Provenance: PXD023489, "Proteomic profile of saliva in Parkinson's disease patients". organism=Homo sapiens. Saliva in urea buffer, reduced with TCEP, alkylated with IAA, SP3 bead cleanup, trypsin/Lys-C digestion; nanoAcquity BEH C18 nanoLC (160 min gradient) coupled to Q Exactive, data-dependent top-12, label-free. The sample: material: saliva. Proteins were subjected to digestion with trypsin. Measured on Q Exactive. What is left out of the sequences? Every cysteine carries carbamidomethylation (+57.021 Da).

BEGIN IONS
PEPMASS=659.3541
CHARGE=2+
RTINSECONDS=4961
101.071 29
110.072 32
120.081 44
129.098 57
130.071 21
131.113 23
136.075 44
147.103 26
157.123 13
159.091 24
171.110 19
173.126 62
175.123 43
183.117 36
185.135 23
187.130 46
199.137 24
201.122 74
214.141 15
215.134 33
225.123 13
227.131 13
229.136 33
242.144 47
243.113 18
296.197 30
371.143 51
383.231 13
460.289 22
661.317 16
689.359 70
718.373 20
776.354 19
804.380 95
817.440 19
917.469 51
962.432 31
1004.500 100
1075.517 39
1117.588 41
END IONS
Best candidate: VTLSLDGGDTAIR [99%]
Calculated mass: 1316.6936 Da | Precursor mass error: +0.0 ppm | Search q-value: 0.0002 | From protein: Mucin-5B (MUC5B, Q9HC84) | Measured neutral mass: 1316.694 Da | Stretches of unproven order: V1-T2, G7-D9, T10-R13
Peak annotations: 173.126 -> a(2)+; 201.122 -> b(2)+; 296.197 -> b(3)-H2O+; 383.231 -> b(4)-H2O+; 460.289 -> y(4)+; 689.359 -> y(7)+; 804.380 -> y(8)+; 917.469 -> y(9)+; 1004.500 -> y(10)+; 1117.588 -> y(11)+